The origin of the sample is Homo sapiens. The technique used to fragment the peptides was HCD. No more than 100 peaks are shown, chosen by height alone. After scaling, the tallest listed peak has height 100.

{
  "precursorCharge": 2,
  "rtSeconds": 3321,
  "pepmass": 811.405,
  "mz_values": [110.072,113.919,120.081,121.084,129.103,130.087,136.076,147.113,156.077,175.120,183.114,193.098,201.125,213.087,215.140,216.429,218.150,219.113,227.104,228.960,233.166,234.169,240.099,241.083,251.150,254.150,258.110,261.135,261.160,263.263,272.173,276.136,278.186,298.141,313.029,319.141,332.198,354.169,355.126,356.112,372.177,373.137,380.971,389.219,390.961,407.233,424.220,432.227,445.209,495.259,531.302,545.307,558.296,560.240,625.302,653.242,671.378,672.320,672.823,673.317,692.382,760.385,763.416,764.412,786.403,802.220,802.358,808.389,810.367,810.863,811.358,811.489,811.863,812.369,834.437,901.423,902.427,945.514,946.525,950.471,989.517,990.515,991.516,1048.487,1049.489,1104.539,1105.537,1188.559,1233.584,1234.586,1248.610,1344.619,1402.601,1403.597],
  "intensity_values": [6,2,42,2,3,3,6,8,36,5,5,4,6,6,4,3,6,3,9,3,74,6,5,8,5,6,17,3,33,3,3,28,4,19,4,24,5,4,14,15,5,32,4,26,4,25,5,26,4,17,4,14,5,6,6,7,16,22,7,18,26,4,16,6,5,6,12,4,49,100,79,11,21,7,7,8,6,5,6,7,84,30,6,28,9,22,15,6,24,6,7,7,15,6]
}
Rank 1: LFQEDPEAFLLYH
Confidence in the match: near certain
Modifications: none
Molecular formula: C78H108N16O22
Explained intensity: 55%
Cleavages seen: 10 of 12
Neutral mass: 1620.795 Da
Peak identities:
- y(8), 989.52
- a(2), 233.17
- immonium F, 120.08
- y(1), 156.08
- b(2), 261.16
- int(QED), 373.14
- y(8) iso1, 990.52
- int(FQ), 276.14
- b(3), 389.22
- y(5), 692.38
- y(3), 432.23
- y(10), 1233.58
- y(2), 319.14
- y(11)-H2O++, 672.32
- y(9), 1104.54
- int(PEA), 298.14
- y(8)++, 495.26
- int(QE), 258.11
- y(6), 763.42
- int(PEAFLL), 671.38
- y(9) iso1, 1105.54
- y(4), 545.31
- int(QED-H2O), 355.13
- int(PE), 227.10
- y(11)-H2O++ iso1, 672.82
- y(11)-NH3, 1344.62
- immonium H, 110.07
- y(8) iso2, 991.52
- y(10) iso1, 1234.59
- immonium Y, 136.08
- int(DP), 213.09
- a(2) iso1, 234.17
- int(QE-H2O), 240.10
- int(PEAFL), 558.30
- int(AFL), 332.20
- int(PEAF), 445.21
- int(AF), 219.11
- immonium F iso1, 121.08